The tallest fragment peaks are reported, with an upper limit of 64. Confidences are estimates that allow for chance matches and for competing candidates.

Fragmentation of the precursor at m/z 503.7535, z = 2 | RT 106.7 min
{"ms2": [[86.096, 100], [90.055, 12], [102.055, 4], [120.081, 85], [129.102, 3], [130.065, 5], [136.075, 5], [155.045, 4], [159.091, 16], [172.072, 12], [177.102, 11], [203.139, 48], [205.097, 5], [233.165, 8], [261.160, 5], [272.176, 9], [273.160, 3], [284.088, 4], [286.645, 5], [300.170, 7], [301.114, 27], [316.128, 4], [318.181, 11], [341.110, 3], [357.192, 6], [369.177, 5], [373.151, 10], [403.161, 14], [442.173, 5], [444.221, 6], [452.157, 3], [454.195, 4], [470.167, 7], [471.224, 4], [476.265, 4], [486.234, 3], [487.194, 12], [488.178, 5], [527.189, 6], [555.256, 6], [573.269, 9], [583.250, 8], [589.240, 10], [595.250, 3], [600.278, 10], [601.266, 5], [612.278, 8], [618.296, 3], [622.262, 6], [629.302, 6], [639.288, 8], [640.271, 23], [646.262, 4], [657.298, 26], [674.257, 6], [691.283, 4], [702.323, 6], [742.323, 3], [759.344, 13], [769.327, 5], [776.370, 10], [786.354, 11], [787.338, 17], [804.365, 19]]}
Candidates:
* NGEWLGFLA, near certain, 99%
Molecular formula: C48H67N11O13 | Theoretical neutral mass: 1005.4920 Da | Precursor error: +0.5 ppm | Matched intensity: 76% | Backbone bonds with an ion: 7 of 8 | Taxon: Pisum sativum | Measured neutral mass: 1005.492 Da | Stretches of unproven order: N1-G2
Annotated peaks: 86.096 [imm. L/I], 90.055 [y1], 102.055 [imm. E], 120.081 [imm. F], 155.045 [b2-NH3], 159.091 [imm. W], 172.072 [b2], 177.102 [GF-CO internal], 203.139 [y2], 205.097 [GF internal], 233.165 [FL-CO internal], 261.160 [FL internal], 272.176 [WL-CO internal], 284.088 [b3-NH3], 300.170 [WL internal], 301.114 [b3], 316.128 [EW internal], 318.181 [LGF internal], 357.192 [WLG internal], 373.151 [GEW internal], 470.167 [b4-NH3], 486.234 [GEWL internal], 487.194 [b4], 583.250 [b5-NH3], 600.278 [b5], 629.302 [a6], 639.288 [b6-H2O], 640.271 [b6-NH3], 657.298 [b6], 776.370 [a7], 786.354 [b7-H2O], 787.338 [b7-NH3], 804.365 [b7]

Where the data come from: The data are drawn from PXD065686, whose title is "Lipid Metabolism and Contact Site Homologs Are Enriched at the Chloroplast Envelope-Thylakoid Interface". In terms of species, the sample is from Lathyrus oleraceus. Sample details: material: chloroplast membrane fraction; extract: sucrose gradient membrane fraction, in-gel tryptic digest. The protease used was trypsin. The spectra were recorded on Orbitrap Eclipse.